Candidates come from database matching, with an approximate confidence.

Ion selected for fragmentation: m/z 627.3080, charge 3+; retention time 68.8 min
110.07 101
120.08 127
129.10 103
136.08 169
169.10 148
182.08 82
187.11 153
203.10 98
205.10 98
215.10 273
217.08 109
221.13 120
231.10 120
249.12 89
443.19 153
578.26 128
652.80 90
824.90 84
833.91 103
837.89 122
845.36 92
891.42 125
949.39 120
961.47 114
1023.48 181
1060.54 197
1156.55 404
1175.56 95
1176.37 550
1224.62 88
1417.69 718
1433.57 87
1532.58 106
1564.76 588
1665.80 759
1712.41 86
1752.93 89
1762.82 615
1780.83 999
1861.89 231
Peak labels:
110.07	immonium H
120.08	immonium F
136.08	immonium Y
187.11	a2
215.10	b2
217.08	DT internal
221.13	TF-CO internal
249.12	TF internal
443.19	y4
652.80	y11 2+
824.90	y14-NH3 2+
961.47	y8
1060.54	y9
1175.56	y10
1417.69	y12
1564.76	y13
1665.80	y14
1762.82	y15-H2O
1780.83	y15
Potential peptides:
  VDTFLEDVKNLYHSEA: confident, 99%
Calculated mass: 1878.9000 Da; Precursor error: +1.2 ppm; Bond coverage: 9 of 15; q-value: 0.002; Measured neutral mass: 1878.902 Da; Stretches of unproven order: K9-Y12, H13-A16

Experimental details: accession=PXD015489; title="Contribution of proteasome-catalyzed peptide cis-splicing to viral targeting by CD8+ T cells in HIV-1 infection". Species of origin: Homo sapiens. Cells lysed, HLA-I complexes immunoprecipitated with W6/32, peptides acid-eluted, RP-HPLC fractionated (odd/even pools without beta2-microglobulin), label-free LC-MS/MS on Orbitrap Fusion Lumos with de novo sequencing. The sample: strain: C8166; material: T cell line cells; treatment: HIV-1 IIIB infection; extract: HLA class I-bound peptides (W6/32 immunoprecipitation). Enzyme: none (no digestion step). Acquired on Orbitrap Fusion Lumos.